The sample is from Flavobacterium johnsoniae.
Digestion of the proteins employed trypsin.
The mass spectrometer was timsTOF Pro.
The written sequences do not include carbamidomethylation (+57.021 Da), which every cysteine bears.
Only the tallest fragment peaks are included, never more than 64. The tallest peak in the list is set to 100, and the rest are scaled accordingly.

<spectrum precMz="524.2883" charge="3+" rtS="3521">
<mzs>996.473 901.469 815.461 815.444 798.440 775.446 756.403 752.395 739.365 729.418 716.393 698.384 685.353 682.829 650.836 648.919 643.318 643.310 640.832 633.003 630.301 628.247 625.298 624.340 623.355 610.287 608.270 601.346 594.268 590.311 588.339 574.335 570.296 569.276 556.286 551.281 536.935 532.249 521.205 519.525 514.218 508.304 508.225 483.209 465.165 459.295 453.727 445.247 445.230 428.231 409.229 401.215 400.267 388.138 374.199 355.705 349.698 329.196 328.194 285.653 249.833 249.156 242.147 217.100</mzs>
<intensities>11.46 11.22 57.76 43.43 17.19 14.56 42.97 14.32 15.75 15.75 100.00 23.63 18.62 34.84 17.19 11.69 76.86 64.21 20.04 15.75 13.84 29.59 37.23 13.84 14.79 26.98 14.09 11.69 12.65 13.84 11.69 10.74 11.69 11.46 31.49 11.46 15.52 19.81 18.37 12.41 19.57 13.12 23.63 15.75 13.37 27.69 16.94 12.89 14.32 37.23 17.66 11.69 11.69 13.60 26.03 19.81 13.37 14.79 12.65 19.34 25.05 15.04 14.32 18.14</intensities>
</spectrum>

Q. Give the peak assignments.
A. y6 (716.393), b6 (643.318), y7 (815.461), b7 (756.403), b4 (428.231), b5 (556.286), y4 (459.295), y6-H2O (698.384), y7-NH3 (798.440), y6-H2O^2 (349.698), y5 (588.339)

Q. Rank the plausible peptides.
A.
* GRDVQSIVQELQAK (high)

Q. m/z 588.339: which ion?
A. m/z 588.339 is y5: the last 5 residues (ELQAK), charge 1+.

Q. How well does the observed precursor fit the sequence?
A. The expected m/z is 524.2898, making the error -2.8 ppm.

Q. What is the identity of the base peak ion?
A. m/z 716.393 represents y6, namely the last 6 residues (QELQAK), charge 1+.

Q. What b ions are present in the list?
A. b4, b5, b6 and b7.